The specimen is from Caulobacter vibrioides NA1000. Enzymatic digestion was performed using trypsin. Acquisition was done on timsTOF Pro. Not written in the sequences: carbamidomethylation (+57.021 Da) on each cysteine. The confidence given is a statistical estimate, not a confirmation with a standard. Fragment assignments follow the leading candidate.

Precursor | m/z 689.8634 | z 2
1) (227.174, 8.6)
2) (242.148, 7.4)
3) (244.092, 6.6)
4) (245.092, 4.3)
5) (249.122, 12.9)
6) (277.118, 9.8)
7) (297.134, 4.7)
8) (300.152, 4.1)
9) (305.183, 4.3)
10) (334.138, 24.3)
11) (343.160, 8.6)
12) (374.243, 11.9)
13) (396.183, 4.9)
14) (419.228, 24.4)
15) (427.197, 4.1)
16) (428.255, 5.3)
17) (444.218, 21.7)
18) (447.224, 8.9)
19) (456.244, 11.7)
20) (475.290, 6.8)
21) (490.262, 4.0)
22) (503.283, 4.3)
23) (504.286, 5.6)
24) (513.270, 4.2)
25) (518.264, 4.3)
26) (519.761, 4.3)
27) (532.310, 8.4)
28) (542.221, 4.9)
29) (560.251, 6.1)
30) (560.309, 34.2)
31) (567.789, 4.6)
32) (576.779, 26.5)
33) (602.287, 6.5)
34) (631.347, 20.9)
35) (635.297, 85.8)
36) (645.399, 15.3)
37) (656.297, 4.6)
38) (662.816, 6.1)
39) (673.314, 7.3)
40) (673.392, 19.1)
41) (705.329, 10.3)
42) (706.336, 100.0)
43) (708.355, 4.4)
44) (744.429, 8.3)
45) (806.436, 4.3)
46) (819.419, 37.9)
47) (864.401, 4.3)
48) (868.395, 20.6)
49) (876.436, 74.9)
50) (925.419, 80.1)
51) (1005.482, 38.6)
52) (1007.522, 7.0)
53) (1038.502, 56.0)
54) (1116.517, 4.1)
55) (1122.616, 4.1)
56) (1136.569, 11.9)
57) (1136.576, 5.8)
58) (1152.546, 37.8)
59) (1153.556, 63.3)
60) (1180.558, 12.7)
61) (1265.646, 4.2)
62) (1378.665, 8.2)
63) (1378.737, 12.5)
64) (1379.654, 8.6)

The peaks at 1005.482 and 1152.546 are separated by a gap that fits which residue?
A residue mass of 147.068, that of phenylalanine (F), matches the observed gap of 147.064.

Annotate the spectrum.
y(3) +TGK = 305.183 | y(7) = 635.297 | y(8) +A = 706.336 | y(9) +L = 819.419 | y(10) +G = 876.436 | y(11) +E = 1005.482 | y(12) +F = 1152.546 | y(12)++ = 576.779 | y(13) +I = 1265.646 | b(2) +LI = 227.174 | b(3) +F = 374.243 | b(4) +E = 503.283 | b(5) +G = 560.309 | b(6) +L = 673.392 | b(7) +A = 744.429 | a(4) = 475.290 | a(5) = 532.310 | a(6) = 645.399 | int. GLA = 242.148 | int. FE-CO = 249.122 | int. FE = 277.118 | int. FEG = 334.138 | int. IFEG = 447.224

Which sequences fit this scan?
LIFEGLAGSDATGK, probability 99%

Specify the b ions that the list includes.
b2, b3, b4, b5, b6 and b7.

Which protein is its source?
Zinc-dependent metalloprotease, MMP subfamily 2 (CCNA_03467, A0A0H3CF07), residues 399 to 412.

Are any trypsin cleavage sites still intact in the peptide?
Zero.

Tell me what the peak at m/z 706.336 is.
The peak at m/z 706.336 is the ion y(8), which here means the last 8 residues (AGSDATGK), charge 1+.